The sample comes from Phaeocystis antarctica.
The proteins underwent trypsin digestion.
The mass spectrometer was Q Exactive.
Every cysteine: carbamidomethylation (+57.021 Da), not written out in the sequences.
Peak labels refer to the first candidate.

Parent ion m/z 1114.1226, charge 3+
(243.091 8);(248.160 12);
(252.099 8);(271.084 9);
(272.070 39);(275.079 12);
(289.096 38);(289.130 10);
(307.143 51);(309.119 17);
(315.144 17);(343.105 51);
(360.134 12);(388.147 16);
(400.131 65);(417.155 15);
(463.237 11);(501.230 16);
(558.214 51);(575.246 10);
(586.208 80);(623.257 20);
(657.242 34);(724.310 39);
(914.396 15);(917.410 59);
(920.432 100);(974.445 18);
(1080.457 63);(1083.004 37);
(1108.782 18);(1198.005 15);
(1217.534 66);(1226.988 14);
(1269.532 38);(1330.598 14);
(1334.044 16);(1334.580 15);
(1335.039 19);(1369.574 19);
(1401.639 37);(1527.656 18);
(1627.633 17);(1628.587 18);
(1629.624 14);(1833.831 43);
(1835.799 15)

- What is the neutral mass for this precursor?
  Taking the proton mass 1.00728 off the m/z and then multiplying by 3 gives 3339.346 Da.

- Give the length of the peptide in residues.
  It has 30 residues.

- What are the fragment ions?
  271.084 b2-18, 272.070 b2-17, 275.079 int(CN), 289.096 b2, 289.130 y2-18, 307.143 y2, 315.144 int(AGW), 343.105 b3-17, 360.134 b3, 400.131 b4-17, 417.155 b4, 463.237 y4, 586.208 b5-17, 623.257 y5, 657.242 b6-17, 724.310 y6, 917.410 y16^2+, 920.432 y8, 974.445 y17^2+, 1080.457 y9, 1217.534 y10, 1269.532 y23^2+, 1330.598 y11, 1334.044 y24^2+, 1369.574 y25^2+, 1401.639 y12, 1833.831 y16

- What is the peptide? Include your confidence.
  QCAGWAESGGCNDNPGFMALHCPVTCGVCK - 0.99

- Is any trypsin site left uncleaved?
  None present.

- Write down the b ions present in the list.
  b2, b3 and b4.

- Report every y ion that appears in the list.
  y2, y4, y5, y6, y8, y9, y10, y11, y12, y16, y17, y23, y24 and y25.

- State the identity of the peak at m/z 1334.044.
  The peak at m/z 1334.044 is y24^2+: the last 24 residues (ESGGCNDNPGFMALHCPVTCGVCK), charge 2+.